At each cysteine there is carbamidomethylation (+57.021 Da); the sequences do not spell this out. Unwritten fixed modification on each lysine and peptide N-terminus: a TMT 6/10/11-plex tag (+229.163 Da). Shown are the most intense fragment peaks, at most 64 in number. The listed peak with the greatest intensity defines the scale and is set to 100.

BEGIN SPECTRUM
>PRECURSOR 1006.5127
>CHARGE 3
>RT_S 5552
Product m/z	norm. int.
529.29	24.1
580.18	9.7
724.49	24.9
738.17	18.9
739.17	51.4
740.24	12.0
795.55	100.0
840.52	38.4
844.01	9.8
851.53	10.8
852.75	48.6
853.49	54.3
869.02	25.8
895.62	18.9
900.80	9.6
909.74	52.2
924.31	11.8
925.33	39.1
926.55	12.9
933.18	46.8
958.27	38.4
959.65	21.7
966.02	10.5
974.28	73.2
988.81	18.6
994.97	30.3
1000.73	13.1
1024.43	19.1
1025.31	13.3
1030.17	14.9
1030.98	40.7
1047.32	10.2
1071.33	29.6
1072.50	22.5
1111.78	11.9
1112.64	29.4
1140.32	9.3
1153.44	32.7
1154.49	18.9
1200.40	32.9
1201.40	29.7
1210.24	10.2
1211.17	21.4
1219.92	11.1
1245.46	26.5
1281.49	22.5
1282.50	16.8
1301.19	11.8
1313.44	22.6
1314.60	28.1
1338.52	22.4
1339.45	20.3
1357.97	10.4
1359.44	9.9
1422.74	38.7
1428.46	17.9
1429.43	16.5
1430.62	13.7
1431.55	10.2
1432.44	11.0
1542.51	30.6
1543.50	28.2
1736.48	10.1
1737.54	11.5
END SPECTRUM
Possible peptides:
#1 AVEPLWVEGAGHNDIELYSQYLER	99%
PTMs: only the fixed ones
Formula: C134[13C]4H206N33[15N]O42
Share of listed intensity explained: 70%
Bond coverage: 18 of 23
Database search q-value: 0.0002
Neutral mass: 3016.516 Da
Order taken from the database: V2-E3, P4-L5, G9-A10, S19-Q20, E23-R24
Matched peaks: y4 (580.18), b12++ (738.17), b5 (739.17), b5 iso1 (740.24), b13++ (795.55), y13++ (840.52), b14++ (852.75), y14++ (869.02), b15++ (909.74), b6 (925.33), y16++ (933.18), y7 (958.27), b16++ (974.28), b7 (1024.43), b7 iso1 (1025.31), b17++ (1030.98), y18++ (1047.32), y8 (1071.33), y8 iso1 (1072.50), b18++ (1111.78), y19++ (1140.32), b8 (1153.44), b8 iso1 (1154.49), y9 (1200.40), y9 iso1 (1201.40), b20++ (1219.92), y21++ (1245.46), b10 (1281.49), b10 iso1 (1282.50), b21++ (1301.19), y10 (1313.44), b11 (1338.52), b11 iso1 (1339.45), b22++ (1357.97), y23++ (1359.44), y11 (1428.46), y11 iso1 (1429.43), y12 (1542.51), y12 iso1 (1543.50)

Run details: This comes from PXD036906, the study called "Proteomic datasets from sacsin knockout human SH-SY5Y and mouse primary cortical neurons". The sample is from Mus musculus. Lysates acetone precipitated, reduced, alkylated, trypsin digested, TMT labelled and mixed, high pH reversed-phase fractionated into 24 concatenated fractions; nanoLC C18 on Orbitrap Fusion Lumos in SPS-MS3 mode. The protein sample was treated with trypsin for digestion. Spectra were acquired by CID fragmentation. MS2 resolution: low (0.5 m/z tolerance).